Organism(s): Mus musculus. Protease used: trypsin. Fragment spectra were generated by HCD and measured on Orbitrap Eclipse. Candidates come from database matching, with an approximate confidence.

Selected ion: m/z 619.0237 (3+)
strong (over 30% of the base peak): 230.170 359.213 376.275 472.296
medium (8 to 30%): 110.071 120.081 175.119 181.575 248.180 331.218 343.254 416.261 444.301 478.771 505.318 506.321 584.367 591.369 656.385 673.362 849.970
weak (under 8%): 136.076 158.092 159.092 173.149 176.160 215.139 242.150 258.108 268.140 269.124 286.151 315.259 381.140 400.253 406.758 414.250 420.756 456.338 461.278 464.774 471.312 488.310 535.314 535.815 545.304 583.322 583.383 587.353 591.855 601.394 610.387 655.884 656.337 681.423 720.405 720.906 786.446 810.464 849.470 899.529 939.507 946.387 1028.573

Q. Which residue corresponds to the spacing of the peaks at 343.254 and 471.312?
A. The distance between the peaks is 128.058, which fits the residue mass of glutamine (Q), 128.059.

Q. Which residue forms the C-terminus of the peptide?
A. Arginine, written R.

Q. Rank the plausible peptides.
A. [+229.1629]-LQRAEELIQEIQR 99%

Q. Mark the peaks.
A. 158.092 = y_1-NH3, 175.119 = y_1, 230.170 = whole tag, 286.151 = y_2-NH3, 315.259 = a_1, 343.254 = b_1, 414.250 = b_5(2+), 416.261 = y_3, 471.312 = b_2, 478.771 = b_6(2+), 535.314 = b_7(2+), 535.815 = b_7(2+)+i, 545.304 = y_4, 591.855 = b_8(2+), 610.387 = b_3-NH3, 655.884 = b_9(2+), 656.337 = y_5-NH3, 656.385 = b_9(2+)+i, 673.362 = y_5, 681.423 = b_4-NH3, 720.405 = b_10(2+), 720.906 = b_10(2+)+i, 786.446 = y_6, 810.464 = b_5-NH3, 899.529 = y_7, 939.507 = b_6-NH3, 1028.573 = y_8

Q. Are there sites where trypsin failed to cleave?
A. Missed after R3; count 1.

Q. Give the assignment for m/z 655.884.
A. The peak at m/z 655.884 is the ion b_9(2+), which here means the first 9 residues (LQRAEELIQ), charge 2+.

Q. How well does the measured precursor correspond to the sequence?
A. The m/z calculates to 619.0248, so the error is -1.8 ppm.